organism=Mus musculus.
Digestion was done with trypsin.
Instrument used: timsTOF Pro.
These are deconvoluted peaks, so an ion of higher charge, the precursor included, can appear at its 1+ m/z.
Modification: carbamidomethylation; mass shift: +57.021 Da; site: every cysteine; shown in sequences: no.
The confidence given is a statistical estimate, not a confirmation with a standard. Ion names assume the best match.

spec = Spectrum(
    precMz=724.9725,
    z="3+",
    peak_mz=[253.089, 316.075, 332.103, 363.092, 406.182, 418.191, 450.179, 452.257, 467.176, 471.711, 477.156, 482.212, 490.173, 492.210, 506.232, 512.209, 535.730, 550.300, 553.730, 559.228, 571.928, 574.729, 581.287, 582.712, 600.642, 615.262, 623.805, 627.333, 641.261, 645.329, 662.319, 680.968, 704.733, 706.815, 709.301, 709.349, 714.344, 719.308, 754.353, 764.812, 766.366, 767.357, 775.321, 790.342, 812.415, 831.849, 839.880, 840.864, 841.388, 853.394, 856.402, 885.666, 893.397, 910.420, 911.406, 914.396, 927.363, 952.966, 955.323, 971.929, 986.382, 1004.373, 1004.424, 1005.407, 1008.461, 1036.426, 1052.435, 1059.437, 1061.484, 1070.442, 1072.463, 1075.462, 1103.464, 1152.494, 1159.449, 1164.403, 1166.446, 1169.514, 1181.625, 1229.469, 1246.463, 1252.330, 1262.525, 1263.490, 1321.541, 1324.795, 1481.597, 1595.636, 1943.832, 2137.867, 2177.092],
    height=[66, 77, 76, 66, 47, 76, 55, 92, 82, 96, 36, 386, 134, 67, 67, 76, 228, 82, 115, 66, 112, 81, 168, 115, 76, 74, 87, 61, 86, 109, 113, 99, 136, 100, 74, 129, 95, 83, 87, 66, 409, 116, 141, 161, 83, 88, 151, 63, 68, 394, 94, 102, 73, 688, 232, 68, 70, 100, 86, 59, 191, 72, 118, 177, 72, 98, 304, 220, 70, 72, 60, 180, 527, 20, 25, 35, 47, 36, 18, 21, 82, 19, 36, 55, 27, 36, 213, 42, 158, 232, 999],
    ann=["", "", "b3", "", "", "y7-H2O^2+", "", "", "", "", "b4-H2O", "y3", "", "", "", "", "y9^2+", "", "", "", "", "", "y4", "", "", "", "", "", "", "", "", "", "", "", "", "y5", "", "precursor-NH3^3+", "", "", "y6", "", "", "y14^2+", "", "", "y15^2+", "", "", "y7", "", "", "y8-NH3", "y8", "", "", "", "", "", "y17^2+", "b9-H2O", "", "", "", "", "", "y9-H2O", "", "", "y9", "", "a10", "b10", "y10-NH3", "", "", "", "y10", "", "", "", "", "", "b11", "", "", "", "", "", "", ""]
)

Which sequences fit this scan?
1. DDTYVHDGTVCGSGQVCFR (99%)

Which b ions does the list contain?
b3, b10 and b11.